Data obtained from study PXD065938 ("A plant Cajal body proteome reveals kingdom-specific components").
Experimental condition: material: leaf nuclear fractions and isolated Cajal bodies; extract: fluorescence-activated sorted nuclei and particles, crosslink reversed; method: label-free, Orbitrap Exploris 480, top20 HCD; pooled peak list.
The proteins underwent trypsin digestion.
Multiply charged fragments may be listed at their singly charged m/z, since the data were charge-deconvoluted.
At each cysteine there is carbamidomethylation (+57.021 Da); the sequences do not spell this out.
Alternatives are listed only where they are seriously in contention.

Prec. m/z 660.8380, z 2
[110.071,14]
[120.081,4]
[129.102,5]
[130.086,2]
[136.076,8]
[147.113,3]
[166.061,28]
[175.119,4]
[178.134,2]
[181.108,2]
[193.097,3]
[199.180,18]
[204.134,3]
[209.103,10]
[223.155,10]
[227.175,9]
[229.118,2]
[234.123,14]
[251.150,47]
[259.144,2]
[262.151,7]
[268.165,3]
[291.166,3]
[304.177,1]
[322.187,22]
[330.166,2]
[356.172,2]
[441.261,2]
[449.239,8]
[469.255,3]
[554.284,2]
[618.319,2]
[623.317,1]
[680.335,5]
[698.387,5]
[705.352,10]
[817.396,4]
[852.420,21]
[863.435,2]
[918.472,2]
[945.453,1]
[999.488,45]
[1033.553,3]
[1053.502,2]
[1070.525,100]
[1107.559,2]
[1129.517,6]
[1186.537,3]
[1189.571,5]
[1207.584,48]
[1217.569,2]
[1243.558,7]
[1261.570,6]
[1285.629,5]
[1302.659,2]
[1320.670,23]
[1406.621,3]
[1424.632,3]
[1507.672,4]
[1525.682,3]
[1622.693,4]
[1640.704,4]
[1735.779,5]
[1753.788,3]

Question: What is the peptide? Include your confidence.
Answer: {"IHAFFSNLESR": "99%"}

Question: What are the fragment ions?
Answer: 175.119 y1 | 262.151 y2 | 618.319 y5 | 705.352 y6 | 852.420 y7 | 999.488 y8 | 1070.525 y9 | 1207.584 y10 | 251.150 b2 | 322.187 b3 | 469.255 b4 | 817.396 b7 | 1053.502 y9-NH3 | 1189.571 y10-H2O | 304.177 b3-H2O | 223.155 a2 | 441.261 a4 | 1320.670 parent | 181.108 internal HA-CO | 209.103 internal HA | 330.166 internal LES | 356.172 internal HAF | 110.071 imm H | 120.081 imm F

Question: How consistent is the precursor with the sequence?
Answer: That is an error of -0.6 ppm, since the calculated m/z is 660.8384.

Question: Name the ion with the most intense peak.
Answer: Peak at m/z 1070.525, assigned y9: the last 9 residues (AFFSNLESR), charge 1+.